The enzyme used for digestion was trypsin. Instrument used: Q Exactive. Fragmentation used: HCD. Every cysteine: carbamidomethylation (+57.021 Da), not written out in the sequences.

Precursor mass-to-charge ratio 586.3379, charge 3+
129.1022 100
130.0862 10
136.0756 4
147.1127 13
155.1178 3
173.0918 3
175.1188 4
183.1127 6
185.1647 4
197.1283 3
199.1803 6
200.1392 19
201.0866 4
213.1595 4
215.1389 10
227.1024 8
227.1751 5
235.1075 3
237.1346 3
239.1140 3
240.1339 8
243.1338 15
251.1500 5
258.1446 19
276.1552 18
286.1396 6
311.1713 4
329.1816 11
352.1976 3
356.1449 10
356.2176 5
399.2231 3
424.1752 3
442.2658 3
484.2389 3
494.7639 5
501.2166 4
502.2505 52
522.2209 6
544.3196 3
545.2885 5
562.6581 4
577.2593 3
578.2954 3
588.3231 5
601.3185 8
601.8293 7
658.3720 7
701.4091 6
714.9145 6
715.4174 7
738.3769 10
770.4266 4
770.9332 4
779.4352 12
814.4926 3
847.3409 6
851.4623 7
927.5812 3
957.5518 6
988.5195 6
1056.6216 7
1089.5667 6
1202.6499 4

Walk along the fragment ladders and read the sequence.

Charge 3+ and m/z 586.3379 put the neutral mass of the precursor at 1755.992 Da.

y series, reading in from the C-terminus, initial value water plus a proton (19.018):
y1 147.1127: +128.0949 = K
y2 276.1552: +129.0425 = E
y4 502.2505: +226.0953 = a gap that fits E + P (order open)
y5 601.3185: +99.0680 = V
y6 738.3769: +137.0584 = H
y7 851.4623: +113.0854 = L/I
y8 988.5195: +137.0572 = H
y9 1089.5667: +101.0472 = T
y10 1202.6499: +113.0832 = L/I
Whole peptide (MH+) minus the last y ion: 554.35 = residues not identified by this step

The b series goes from the N-terminus, and its starting value is a proton (1.007):
b2 200.1392: +199.1319 = a gap that fits A + K (order open)
b3 329.1816: +129.0424 = E
b4 442.2658: +113.0842 = L/I

Across the two ladders, b 442.2658 to the complement of y 1202.6499: 113.09 = L/I

That gives [gap 199.1319]ELLLTHLHV[gap 226.0953]EK; these steps do not settle the rest. Mass does not tell L from I, so L stands for either.

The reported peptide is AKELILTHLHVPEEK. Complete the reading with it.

- AK: calculated 199.132, observed 199.1319
- PE: calculated 226.095, observed 226.0953
Whole peptide: calculated 1755.988 Da, measured 1755.992.

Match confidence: high
Identified fragments: y1 = 147.1127; y2 = 276.1552; y4 = 502.2505; y5 = 601.3185; y6 = 738.3769; y7 = 851.4623; y8 = 988.5195; y8++ = 494.7639; y9 = 1089.5667; y9++ = 545.2885; y10 = 1202.6499; y10++ = 601.8293; y11++ = 658.3720; y12++ = 714.9145; y13++ = 779.4352; y14+++ = 562.6581; b2 = 200.1392; b3 = 329.1816; b4 = 442.2658; y1-H2O = 129.1022; y1-NH3 = 130.0862; y2-H2O = 258.1446; y4-H2O = 484.2389; y13-H2O++ = 770.4266; b2-NH3 = 183.1127; b3-H2O = 311.1713; int. VP = 197.1283; int. LI-CO = 199.1803; int. LT = 215.1389; int. PE = 227.1024; int. LI = 227.1751; int. HV = 237.1346; int. TH = 239.1140; int. EL = 243.1338; int. HL = 251.1500; int. LTH = 352.1976; int. PEE = 356.1449; int. ELI = 356.2176; y12++ isotope = 715.4174; y13-H2O++ isotope = 770.9332